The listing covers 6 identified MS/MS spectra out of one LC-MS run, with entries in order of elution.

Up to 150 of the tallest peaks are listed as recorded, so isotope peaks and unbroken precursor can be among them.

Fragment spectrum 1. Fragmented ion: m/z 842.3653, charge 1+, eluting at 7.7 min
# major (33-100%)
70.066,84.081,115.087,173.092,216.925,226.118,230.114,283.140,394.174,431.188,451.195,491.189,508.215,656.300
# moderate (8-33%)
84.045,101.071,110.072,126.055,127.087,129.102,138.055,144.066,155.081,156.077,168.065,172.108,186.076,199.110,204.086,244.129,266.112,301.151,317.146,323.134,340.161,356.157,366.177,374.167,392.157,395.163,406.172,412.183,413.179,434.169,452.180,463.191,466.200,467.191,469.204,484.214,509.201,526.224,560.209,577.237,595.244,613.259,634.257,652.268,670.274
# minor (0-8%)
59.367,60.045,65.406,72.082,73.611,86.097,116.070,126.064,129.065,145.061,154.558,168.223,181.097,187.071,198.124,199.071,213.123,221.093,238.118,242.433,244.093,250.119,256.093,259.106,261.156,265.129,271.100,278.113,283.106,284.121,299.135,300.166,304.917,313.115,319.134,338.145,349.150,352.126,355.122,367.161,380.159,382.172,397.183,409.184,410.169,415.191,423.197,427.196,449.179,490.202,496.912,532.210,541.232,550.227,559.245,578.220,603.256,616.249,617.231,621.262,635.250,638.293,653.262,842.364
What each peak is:
- 173.092: y2+ +PG
- 230.114: y3+ +G
- 317.146: y4+ +S
- 374.167: y5+ +G
- 431.188: y6+ +G
- 559.245: y7+ +Q
- 656.300: y8+ +P
- 187.071: b2+ +EG
- 284.121: b3+ +P
- 412.183: b4+ +Q
- 469.204: b5+ +G
- 526.224: b6+ +G
- 613.259: b7+ +S
- 670.274: b8+ +G
- 155.081: y2-H2O+
- 299.135: y4-H2O+
- 356.157: y5-H2O+
- 413.179: y6-H2O+
- 541.232: y7-H2O+
- 638.293: y8-H2O+
- 451.195: b5-H2O+
- 452.180: b5-NH3+
- 508.215: b6-H2O+
- 509.201: b6-NH3+
- 595.244: b7-H2O+
- 652.268: b8-H2O+
- 842.364: prec+
- 259.106: GGSG internal
- 283.140: GPQ internal
- 340.161: GPQG internal
- 427.196: PQGGS internal
- 484.214: PQGGSG internal
- 60.045: immonium S
- 70.066: immonium P
- 84.045: immonium E-H2O
- 101.071: immonium Q
Peptide call: EGPQGGSGPG
Confidence: 99%
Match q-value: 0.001; Protein match: Larval cuticle protein LCP-30 (HERILL_LOCUS123, A0A7R8YL41); Protein's organism: Hermetia illucens; Measured neutral mass: 841.358 Da

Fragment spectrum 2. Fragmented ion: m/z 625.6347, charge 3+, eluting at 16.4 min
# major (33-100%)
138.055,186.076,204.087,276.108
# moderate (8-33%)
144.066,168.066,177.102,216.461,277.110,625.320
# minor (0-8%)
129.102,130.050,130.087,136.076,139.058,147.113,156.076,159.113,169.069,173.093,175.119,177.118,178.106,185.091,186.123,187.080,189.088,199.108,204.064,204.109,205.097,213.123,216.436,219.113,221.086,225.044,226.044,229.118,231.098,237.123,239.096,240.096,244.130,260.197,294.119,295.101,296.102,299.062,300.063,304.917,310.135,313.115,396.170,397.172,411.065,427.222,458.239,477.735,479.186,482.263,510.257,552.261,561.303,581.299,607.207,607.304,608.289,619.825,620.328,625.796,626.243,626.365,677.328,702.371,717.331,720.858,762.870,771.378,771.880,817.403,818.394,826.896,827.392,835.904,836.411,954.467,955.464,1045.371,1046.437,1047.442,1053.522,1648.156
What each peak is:
- 147.113: y1+ +K
- 260.197: y2+ +L
- 702.371: y6+
- 817.403: y7+ +D
- 954.467: y8+ +H
- 477.735: y8++
- 1053.522: y9+ +V
- 619.825: y11++ +GK
- 720.858: y13++ +SD
- 771.378: y14++ +T
- 835.904: y15++ +E
- 205.097: b2+ +GF
- 129.102: y1-H2O+
- 130.087: y1-NH3+
- 762.870: y14-NH3++
- 826.896: y15-H2O++
- 827.392: y15-NH3++
- 177.102: a2+
- 178.106: a2+ 13C
- 620.328: y11++ 13C
- 771.880: y14++ 13C
- 836.411: y15++ 13C
- 955.464: y8+ 13C
Peptide call: GFETSDGKVHDEQGQLK
Confidence: 90%
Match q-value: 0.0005; Protein match: Uncharacterized protein (HERILL_LOCUS6160, A0A7R8UMF6); Protein's organism: Hermetia illucens; Measured neutral mass: 1873.882 Da

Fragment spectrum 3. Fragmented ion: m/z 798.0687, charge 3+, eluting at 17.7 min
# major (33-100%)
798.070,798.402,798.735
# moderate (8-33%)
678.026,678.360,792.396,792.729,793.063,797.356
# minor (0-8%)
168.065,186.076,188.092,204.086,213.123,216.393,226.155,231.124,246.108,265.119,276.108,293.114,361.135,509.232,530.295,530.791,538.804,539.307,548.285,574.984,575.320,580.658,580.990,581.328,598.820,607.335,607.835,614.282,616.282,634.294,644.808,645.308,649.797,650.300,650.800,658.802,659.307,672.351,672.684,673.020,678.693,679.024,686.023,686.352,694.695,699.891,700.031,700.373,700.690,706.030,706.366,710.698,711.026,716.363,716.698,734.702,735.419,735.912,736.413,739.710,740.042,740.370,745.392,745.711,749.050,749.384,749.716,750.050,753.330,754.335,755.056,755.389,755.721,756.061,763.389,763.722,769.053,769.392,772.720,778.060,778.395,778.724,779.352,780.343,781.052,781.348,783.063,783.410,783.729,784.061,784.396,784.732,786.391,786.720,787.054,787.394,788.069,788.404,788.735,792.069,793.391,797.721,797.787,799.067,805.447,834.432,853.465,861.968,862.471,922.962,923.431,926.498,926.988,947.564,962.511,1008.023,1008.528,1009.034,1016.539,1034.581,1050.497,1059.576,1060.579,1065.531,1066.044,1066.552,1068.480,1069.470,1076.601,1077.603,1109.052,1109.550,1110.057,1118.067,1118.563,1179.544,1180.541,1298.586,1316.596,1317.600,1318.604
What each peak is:
- 548.285: y4+
- 1076.601: y8+
- 538.804: y8++
- 607.335: y9++ +H
- 699.891: y11++ +GK
- 735.419: y12++ +A
- 1016.539: y16++
- 769.053: y19+++ +ASD
- 246.108: b3+ +SAS
- 361.135: b4+ +D
- 1179.544: b11+
- 1316.596: b12+ +H
- 658.802: b12++
- 922.962: b16++
- 834.432: y6-NH3+
- 962.511: y7-NH3+
- 1059.576: y8-NH3+
- 530.295: y8-NH3++
- 598.820: y9-NH3++
- 861.968: y14-NH3++
- 926.498: y15-NH3++
- 1008.023: y16-NH3++
- 1065.531: y17-NH3++
- 1109.052: y18-NH3++
- 1298.586: b12-H2O+
- 649.797: b12-H2O++
- 792.069: prec-H2O+++
- 792.396: prec-NH3+++
- 798.070: prec+++
- 226.155: PK internal
- 265.119: YE-CO internal
- 293.114: YE internal
- 539.307: y8++ 13C
- 607.835: y9++ 13C
- 650.300: b12-H2O++ 13C
- 650.800: b12-H2O++ 13C2
- 659.307: b12++ 13C
- 769.392: y19+++ 13C
- 792.729: prec-NH3+++ 13C
- 793.063: prec-NH3+++ 13C2
- 793.391: prec-NH3+++ 13C3
- 798.402: prec+++ 13C
- 798.735: prec+++ 13C2
- 799.067: prec+++ 13C3
- 862.471: y14-NH3++ 13C
- 1008.528: y16-NH3++ 13C
- 1009.034: y16-NH3++ 13C2
- 1060.579: y8-NH3+ 13C
- 1077.603: y8+ 13C
- 1109.550: y18-NH3++ 13C
- 1110.057: y18-NH3++ 13C2
- 1180.541: b11+ 13C
- 1317.600: b12+ 13C
- 1318.604: b12+ 13C2
Peptide call: SASDYENRAGKHPKFRPRFE
Confidence: 90%
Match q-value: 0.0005; Protein match: Uncharacterized protein (HERILL_LOCUS2912, A0A7R8YRP7); Protein's organism: Hermetia illucens; Measured neutral mass: 2391.184 Da

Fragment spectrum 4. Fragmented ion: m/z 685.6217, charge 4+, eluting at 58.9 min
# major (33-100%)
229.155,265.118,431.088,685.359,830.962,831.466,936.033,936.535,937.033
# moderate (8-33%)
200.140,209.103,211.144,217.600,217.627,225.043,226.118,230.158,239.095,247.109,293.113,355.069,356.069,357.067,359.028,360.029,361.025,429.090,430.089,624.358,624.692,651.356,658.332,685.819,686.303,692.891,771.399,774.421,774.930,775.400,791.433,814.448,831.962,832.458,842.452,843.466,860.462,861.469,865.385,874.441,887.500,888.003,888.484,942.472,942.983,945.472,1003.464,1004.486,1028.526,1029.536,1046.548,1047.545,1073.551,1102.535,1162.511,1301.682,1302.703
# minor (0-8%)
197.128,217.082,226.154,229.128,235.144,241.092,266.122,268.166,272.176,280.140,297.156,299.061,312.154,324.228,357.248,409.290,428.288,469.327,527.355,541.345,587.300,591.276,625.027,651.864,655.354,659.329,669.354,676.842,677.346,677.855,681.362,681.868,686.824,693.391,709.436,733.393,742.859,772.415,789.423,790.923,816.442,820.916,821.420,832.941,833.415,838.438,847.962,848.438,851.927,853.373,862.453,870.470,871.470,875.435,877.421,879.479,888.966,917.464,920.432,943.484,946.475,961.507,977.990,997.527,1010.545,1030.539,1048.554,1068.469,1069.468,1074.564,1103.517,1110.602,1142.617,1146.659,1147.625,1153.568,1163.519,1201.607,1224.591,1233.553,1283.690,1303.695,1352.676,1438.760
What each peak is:
- 229.155: y2+ +PL
- 357.248: y3+ +K
- 428.288: y4+ +A
- 527.355: y5+ +V
- 790.923: y14++
- 816.442: y22+++
- 293.113: b2+ +EY
- 789.423: b7+
- 860.462: b8+ +A
- 1046.548: b9+ +W
- 1301.682: b12+ +IAA
- 651.356: b12++
- 1438.760: b13+ +H
- 771.399: b20+++
- 211.144: y2-H2O+
- 587.300: b5-H2O+
- 658.332: b6-H2O+
- 842.452: b8-H2O+
- 1028.526: b9-H2O+
- 1142.617: b10-NH3+
- 1283.690: b12-H2O+
- 265.118: a2+
- 681.362: prec-NH3++++
- 280.140: AAH internal
- 230.158: y2+ 13C
- 266.122: a2+ 13C
- 861.469: b8+ 13C
- 1029.536: b9-H2O+ 13C
- 1030.539: b9-H2O+ 13C2
- 1047.545: b9+ 13C
- 1048.554: b9+ 13C2
Peptide call: EYVGRALAWIAAHPQKEEYVAKPL
Confidence: 90%
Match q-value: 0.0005; Protein match: Pupal cuticle protein Edg-78E (HERILL_LOCUS13156, A0A7R8V1D0); Protein's organism: Hermetia illucens; Measured neutral mass: 2738.458 Da

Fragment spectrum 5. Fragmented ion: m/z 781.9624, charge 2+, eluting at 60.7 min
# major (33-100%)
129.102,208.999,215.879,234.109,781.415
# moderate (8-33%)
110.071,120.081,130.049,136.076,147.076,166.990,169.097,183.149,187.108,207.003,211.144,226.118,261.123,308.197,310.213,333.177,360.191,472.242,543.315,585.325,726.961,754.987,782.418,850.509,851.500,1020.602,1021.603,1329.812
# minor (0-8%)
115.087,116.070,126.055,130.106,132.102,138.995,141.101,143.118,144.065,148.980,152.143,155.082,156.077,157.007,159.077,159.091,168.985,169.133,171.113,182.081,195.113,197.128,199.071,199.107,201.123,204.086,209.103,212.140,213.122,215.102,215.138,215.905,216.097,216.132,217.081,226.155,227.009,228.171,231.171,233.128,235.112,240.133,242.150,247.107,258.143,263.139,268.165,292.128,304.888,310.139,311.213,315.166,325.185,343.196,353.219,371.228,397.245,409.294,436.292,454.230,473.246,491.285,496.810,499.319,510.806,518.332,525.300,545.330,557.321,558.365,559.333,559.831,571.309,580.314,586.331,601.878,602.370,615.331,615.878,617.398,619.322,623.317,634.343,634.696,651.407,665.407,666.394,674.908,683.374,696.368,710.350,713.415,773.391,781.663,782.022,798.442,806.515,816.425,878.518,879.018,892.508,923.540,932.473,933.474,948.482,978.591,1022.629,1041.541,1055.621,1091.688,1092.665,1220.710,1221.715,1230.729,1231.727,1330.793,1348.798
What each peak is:
- 147.076: y1+ +Q
- 234.109: y2+ +S
- 333.177: y3+ +V
- 543.315: y5+ +PI
- 850.509: y8+ +PPI
- 978.591: y9+ +K
- 1091.688: y10+ +I
- 1220.710: y11+ +E
- 1348.798: y12+ +K
- 674.908: y12++
- 215.102: b2+ +DV
- 343.196: b3+ +K
- 472.242: b4+ +E
- 585.325: b5+ +I
- 713.415: b6+ +K
- 1020.602: b9+ +PPI
- 510.806: b9++
- 559.333: b10++ +P
- 1230.729: b11+ +I
- 615.878: b11++
- 1329.812: b12+ +V
- 665.407: b12++
- 130.049: y1-NH3+
- 216.097: y2-H2O+
- 217.081: y2-NH3+
- 315.166: y3-H2O+
- 525.300: y5-H2O+
- 1330.793: y12-H2O+
- 666.394: y12-NH3++
- 325.185: b3-H2O+
- 454.230: b4-H2O+
- 187.108: a2+
- 308.197: PPI internal
- 310.213: PIV internal
- 353.219: KEI-H2O internal
- 371.228: KEI internal
- 397.245: PIVS internal
- 436.292: IKPP internal
- 499.319: KEIK internal
- 518.332: PPIPI internal
- 617.398: PPIPIV internal
- 235.112: y2+ 13C
- 311.213: PIV internal 13C
- 473.246: b4+ 13C
- 559.831: b10++ 13C
- 586.331: b5+ 13C
- 1021.603: b9+ 13C
- 1221.715: y11+ 13C
- 1231.727: b11+ 13C
Peptide call: DVKEIKPPIPIVSQ
Confidence: 99%
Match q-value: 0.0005; Protein match: Uncharacterized protein (HERILL_LOCUS120, A0A7R8U9M4); Protein's organism: Hermetia illucens; Measured neutral mass: 1561.910 Da

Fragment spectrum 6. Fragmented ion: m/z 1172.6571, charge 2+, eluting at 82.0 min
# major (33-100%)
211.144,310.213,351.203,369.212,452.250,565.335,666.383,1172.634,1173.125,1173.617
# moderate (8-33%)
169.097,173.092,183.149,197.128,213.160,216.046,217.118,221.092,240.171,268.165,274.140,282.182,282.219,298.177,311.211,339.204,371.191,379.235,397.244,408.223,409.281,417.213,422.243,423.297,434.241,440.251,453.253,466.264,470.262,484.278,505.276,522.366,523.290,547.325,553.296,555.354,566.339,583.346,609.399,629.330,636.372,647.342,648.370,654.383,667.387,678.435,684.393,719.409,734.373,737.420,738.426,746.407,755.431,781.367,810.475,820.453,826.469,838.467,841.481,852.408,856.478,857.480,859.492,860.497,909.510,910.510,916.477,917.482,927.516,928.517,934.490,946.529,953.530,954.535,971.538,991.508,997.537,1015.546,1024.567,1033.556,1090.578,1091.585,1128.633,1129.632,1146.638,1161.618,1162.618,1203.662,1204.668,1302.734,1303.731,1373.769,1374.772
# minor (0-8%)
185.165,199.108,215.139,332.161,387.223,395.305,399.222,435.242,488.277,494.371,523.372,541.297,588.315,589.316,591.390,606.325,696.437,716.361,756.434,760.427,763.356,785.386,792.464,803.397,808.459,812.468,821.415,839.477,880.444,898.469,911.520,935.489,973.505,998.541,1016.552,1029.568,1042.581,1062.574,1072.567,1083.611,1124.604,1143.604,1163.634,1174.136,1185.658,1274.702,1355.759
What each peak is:
- 217.118: y2+ +TP
- 971.538: y10+
- 1042.581: y11+ +A
- 213.160: b2+ +VL
- 310.213: b3+ +P
- 423.297: b4+ +L
- 522.366: b5+ +V
- 609.399: b6+ +S
- 696.437: b7+ +S
- 859.492: b8+ +Y
- 946.529: b9+ +S
- 1033.556: b10+ +S
- 1146.638: b11+ +L
- 1203.662: b12+ +G
- 1302.734: b13+ +V
- 1373.769: b14+ +A
- 199.108: y2-H2O+
- 371.191: y4-H2O+
- 484.278: y5-H2O+
- 856.478: y9-H2O+
- 953.530: y10-H2O+
- 1024.567: y11-H2O+
- 591.390: b6-H2O+
- 841.481: b8-H2O+
- 928.517: b9-H2O+
- 1015.546: b10-H2O+
- 1128.633: b11-H2O+
- 1185.658: b12-H2O+
- 1355.759: b14-H2O+
- 185.165: a2+
- 282.219: a3+
- 395.305: a4+
- 494.371: a5+
- 268.165: VAP internal
- 274.140: VSS internal
- 339.204: APGL internal
- 369.212: PGLT internal
- 387.223: LVSS internal
- 397.244: PLVS internal
- 470.262: PGLTT internal
- 583.346: PGLTTI internal
- 647.342: PLVSSY internal
- 523.372: b5+ 13C
- 857.480: y9-H2O+ 13C
- 860.497: b8+ 13C
- 954.535: y10-H2O+ 13C
- 1016.552: b10-H2O+ 13C
- 1129.632: b11-H2O+ 13C
- 1204.668: b12+ 13C
- 1303.731: b13+ 13C
- 1374.772: b14+ 13C
Peptide call: VLPLVSSYSSLGVAPGLTTITATP
Confidence: 99%
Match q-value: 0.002; Protein match: Uncharacterized protein (HERILL_LOCUS3991, A0A7R8UH96); Protein's organism: Hermetia illucens; Measured neutral mass: 2343.300 Da

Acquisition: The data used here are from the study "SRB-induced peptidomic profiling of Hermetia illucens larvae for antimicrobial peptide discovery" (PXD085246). organism=Hermetia illucens. Whole larvae collected 24 h after injection were ground in liquid nitrogen and lysed in 8 M urea with protease inhibitor, sonicated and centrifuged; peptides were collected by ultrafiltration and analysed by EASY-nLC 1200 nanoLC-MS/MS on a Q Exactive HF-X. Enzyme: none (no digestion step). Instrument: Q Exactive HF-X, HCD.